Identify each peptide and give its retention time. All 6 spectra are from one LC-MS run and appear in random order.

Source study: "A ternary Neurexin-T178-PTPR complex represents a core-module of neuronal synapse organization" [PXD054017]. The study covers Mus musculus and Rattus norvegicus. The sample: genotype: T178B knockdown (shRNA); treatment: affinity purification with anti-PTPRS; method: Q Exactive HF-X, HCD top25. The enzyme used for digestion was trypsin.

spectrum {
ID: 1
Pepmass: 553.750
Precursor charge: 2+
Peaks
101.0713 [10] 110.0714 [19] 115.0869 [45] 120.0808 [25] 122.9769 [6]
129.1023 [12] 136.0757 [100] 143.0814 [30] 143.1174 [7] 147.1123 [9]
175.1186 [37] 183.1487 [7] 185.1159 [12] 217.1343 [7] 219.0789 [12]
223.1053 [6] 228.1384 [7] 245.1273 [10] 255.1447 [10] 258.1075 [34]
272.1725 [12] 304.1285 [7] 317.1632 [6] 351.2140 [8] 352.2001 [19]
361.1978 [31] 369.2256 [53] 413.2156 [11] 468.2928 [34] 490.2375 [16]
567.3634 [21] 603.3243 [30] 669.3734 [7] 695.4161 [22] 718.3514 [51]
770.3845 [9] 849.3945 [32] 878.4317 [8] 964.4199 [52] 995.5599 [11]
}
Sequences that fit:
  AADMDLEWR: 0.99
Explained peaks:
- 115.0869: a2
- 143.0814: b2
- 175.1186: y1
- 258.1075: b3
- 361.1978: y2
- 490.2375: y3
- 603.3243: y4
- 718.3514: y5
- 849.3945: y6
- 964.4199: y7
RT (min): 50.2

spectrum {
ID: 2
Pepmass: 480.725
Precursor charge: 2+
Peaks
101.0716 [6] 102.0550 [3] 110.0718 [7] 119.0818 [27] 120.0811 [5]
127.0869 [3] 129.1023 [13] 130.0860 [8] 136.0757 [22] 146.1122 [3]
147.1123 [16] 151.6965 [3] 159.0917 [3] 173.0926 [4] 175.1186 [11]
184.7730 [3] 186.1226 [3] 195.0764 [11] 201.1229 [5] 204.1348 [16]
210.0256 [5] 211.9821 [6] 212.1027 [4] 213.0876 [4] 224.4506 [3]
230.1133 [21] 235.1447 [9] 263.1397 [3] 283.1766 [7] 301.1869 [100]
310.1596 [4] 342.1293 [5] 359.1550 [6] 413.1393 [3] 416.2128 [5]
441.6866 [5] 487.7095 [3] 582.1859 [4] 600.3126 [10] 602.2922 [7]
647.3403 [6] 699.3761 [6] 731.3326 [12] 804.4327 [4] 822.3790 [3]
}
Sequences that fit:
  TQEWDPGK: 0.99
Explained peaks:
- 101.0716: imm(Q)
- 102.0550: imm(E)
- 129.1023: y1-18
- 130.0860: y1-17
- 147.1123: y1
- 159.0917: imm(W)
- 186.1226: y2-18
- 204.1348: y2
- 212.1027: b2-18
- 213.0876: b2-17
- 230.1133: b2
- 283.1766: y3-18
- 301.1869: y3
- 342.1293: b3-17
- 359.1550: b3
- 416.2128: y4
- 602.2922: y5
- 731.3326: y6
RT (min): 28.5

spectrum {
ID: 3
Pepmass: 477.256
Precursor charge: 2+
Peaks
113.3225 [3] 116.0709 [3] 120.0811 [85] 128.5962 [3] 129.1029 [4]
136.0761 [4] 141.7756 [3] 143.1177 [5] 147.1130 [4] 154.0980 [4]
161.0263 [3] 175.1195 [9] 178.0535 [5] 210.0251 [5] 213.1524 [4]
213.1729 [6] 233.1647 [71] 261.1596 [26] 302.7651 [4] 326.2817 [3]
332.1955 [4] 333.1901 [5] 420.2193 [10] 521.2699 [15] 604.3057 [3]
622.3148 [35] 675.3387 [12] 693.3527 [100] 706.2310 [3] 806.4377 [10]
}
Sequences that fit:
  FLATTSTGR: 0.99
Explained peaks:
- 120.0811: imm(F)
- 175.1195: y1
- 233.1647: a2
- 261.1596: b2
- 332.1955: b3
- 333.1901: y3
- 420.2193: y4
- 521.2699: y5
- 604.3057: y6-18
- 622.3148: y6
- 675.3387: y7-18
- 693.3527: y7
- 806.4377: y8
RT (min): 27.9

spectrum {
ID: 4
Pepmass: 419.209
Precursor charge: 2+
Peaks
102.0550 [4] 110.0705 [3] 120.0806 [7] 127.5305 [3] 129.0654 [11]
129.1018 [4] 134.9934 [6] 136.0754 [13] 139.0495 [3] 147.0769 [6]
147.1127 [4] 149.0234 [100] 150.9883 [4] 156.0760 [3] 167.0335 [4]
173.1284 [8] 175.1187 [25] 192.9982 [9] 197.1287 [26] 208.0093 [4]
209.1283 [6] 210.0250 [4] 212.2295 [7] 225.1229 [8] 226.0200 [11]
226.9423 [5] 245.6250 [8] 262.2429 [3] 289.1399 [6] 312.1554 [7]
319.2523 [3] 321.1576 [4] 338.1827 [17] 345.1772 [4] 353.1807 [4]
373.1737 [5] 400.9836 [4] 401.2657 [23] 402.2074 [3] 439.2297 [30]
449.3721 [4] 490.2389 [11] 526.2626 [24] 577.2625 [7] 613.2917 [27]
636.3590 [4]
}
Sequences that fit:
  (-17.03)-QLSSTYR: 0.99
Explained peaks:
- 136.0754: imm(Y)
- 175.1187: y1
- 197.1287: a2
- 225.1229: b2
- 312.1554: b3
- 321.1576: y2-17
- 338.1827: y2
- 439.2297: y3
- 526.2626: y4
- 613.2917: y5
RT (min): 34.6

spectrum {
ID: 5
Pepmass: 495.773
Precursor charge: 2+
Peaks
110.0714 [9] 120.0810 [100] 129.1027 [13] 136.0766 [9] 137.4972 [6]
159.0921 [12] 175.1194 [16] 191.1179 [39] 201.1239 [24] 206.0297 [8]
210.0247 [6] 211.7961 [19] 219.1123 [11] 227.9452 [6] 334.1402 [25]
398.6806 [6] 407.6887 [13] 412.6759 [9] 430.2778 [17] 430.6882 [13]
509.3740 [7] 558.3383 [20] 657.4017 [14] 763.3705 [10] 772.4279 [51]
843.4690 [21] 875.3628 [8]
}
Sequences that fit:
  FADVQAAIR: 0.99
Explained peaks:
- 120.0810: imm(F)
- 175.1194: y1
- 191.1179: a2
- 219.1123: b2
- 334.1402: b3
- 430.2778: y4
- 558.3383: y5
- 657.4017: y6
- 772.4279: y7
- 843.4690: y8
RT (min): 40.7

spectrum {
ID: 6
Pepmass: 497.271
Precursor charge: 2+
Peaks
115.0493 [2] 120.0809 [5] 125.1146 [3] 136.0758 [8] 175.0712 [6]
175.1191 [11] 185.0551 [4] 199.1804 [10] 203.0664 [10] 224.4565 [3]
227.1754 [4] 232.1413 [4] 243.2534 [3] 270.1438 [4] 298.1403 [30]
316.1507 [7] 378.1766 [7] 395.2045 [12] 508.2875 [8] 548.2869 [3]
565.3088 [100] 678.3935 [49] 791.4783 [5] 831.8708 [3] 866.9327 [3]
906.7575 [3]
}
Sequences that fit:
  DSLLGIYGR: 0.99
Explained peaks:
- 136.0758: imm(Y)
- 175.0712: a2
- 175.1191: y1
- 185.0551: b2-18
- 199.1804: internal LL-28
- 203.0664: b2
- 227.1754: internal LL
- 232.1413: y2
- 298.1403: b3-18
- 316.1507: b3
- 378.1766: y3-17
- 395.2045: y3
- 508.2875: y4
- 548.2869: y5-17
- 565.3088: y5
- 678.3935: y6
- 791.4783: y7
RT (min): 54.9